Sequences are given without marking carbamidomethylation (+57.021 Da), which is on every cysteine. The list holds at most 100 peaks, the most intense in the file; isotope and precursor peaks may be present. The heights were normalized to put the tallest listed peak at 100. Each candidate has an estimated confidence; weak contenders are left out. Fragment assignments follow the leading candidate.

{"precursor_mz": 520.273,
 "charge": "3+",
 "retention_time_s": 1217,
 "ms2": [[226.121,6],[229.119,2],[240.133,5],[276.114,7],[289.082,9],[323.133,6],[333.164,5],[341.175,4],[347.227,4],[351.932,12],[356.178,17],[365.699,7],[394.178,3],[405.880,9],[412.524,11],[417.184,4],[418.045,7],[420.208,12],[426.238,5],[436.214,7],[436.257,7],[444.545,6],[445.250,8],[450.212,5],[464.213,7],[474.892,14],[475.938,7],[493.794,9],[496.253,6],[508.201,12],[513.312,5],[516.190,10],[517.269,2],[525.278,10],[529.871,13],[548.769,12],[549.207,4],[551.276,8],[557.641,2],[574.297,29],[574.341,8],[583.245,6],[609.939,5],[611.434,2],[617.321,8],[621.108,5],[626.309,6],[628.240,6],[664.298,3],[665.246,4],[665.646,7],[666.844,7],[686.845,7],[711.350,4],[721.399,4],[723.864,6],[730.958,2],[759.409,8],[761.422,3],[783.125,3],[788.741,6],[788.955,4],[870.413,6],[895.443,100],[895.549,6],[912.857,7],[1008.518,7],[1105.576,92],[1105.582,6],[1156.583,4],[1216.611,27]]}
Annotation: 226.121 internal PQ; 229.119 b2; 356.178 y7^2; 436.214 b4-H2O; 436.257 internal PQPL; 450.212 internal PSHGA; 496.253 y10-NH3^2; 517.269 y5; 548.769 b11-NH3^2; 551.276 b5; 574.297 y6; 617.321 y12^2; 711.350 y7; 761.422 b7; 895.443 y9; 1008.518 y10; 1105.576 y11; 1216.611 y12-NH3
First choice: IDPQPLPSHGAVN(deam)GR (prob. 0.50)

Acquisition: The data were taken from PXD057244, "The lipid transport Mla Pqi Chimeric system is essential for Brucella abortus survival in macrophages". The sample analysed here came from Brucella abortus. enzyme=trypsin. Instrument used: timsTOF Pro.